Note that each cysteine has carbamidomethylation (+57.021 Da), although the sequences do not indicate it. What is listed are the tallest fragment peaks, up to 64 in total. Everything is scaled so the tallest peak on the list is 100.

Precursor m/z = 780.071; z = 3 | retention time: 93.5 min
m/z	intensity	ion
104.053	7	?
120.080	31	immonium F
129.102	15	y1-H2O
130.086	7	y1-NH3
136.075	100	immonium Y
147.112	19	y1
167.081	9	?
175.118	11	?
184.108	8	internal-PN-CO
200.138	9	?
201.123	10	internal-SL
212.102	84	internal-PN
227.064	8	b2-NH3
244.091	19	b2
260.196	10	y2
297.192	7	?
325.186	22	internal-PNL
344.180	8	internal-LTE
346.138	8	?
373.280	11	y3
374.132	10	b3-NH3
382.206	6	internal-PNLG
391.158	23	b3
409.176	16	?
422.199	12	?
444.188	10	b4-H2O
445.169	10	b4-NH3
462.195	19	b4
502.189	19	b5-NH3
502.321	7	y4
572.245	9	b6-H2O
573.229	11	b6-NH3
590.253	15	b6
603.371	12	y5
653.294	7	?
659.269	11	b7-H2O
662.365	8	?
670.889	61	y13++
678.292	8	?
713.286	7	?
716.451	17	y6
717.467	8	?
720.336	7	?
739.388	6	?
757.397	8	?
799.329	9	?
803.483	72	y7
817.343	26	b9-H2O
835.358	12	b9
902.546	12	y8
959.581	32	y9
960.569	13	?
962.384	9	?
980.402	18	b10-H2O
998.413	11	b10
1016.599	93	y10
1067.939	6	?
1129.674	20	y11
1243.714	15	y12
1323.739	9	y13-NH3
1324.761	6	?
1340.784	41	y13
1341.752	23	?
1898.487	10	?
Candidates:
1. QDFAGASASYPNLGGVSLTELIK: 0.99
Modifications: none
Chemical formula: C104H164N26O35
Calculated mass: 2337.1852 Da
Share of listed intensity explained: 82%
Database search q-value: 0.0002
Observed mass: 2337.191 Da
Order taken from the database: Q1-D2, G5-A6, S7-S9

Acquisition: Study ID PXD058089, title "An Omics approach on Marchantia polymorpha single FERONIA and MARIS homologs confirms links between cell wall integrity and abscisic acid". Species of origin: Marchantia polymorpha. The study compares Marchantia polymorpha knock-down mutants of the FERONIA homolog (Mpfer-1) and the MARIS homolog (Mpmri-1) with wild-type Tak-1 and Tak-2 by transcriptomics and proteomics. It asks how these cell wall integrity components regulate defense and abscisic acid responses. Conditions of this sample: run type: fraction series; material: thallus with rhizoids; pooled conditions: Tak-1, Tak-2, Mpfer-1, Mpmri-1; extract: strong cation exchange fractionation; fraction: SCX fraction 6. Peptides were generated by digestion with trypsin. The measurements used Q Exactive Plus as the mass spectrometer and HCD for fragmentation.